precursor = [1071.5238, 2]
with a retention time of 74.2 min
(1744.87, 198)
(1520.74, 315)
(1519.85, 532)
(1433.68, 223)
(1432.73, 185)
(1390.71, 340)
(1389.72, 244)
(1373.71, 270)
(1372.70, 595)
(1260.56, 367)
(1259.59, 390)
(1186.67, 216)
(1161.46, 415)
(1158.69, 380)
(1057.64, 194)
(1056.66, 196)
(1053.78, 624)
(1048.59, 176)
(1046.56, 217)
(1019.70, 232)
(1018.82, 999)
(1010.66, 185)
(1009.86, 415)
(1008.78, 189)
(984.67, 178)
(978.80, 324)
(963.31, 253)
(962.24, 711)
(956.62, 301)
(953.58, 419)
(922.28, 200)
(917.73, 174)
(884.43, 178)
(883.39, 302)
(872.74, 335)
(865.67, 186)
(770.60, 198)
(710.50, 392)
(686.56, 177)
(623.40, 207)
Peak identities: y6+ (710.50), y8+ +MD (956.62), y10+ +SD (1158.69), y11+ +T (1259.59), y12+ +L (1372.70), y13+ +F (1519.85), y15++ +SH (872.74), y16++ +V (922.28), y17++ +L (978.80), b7+ (770.60), b8+ +L (883.39), b9+ +T (984.67), b11+ +SD (1186.67), b13+ +MD (1432.73), b8-H2O+ (865.67), b6+ or y5+ (623.40), b8+ M+1 (884.43), y11+ M+1 (1260.56), y12+ M+1 (1373.71), y13+ M+1 (1520.74)
Top candidate: GELVSHFLTSDMDSLSYLK
Reliability: confident
Molecular formula: C95H148N22O32S | Mass error: -0.9 ppm | Explained intensity: 48% | Cleavages seen: 9 of 18 | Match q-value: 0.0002 | Taxon: Mus musculus | Order taken from the database: G1-E2, S5-H6, S10-D11, M12-D13, S14-K19

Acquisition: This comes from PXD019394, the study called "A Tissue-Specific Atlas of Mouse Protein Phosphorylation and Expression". Sampled organism(s): Mus musculus. The sample: run type: fraction series; material: brain; extract: whole proteome, in-gel tryptic digest; fraction: 10. The proteins had been digested by trypsin. Instrument: LTQ Orbitrap; fragmentation: CID. Fragment tolerance: 0.5 m/z.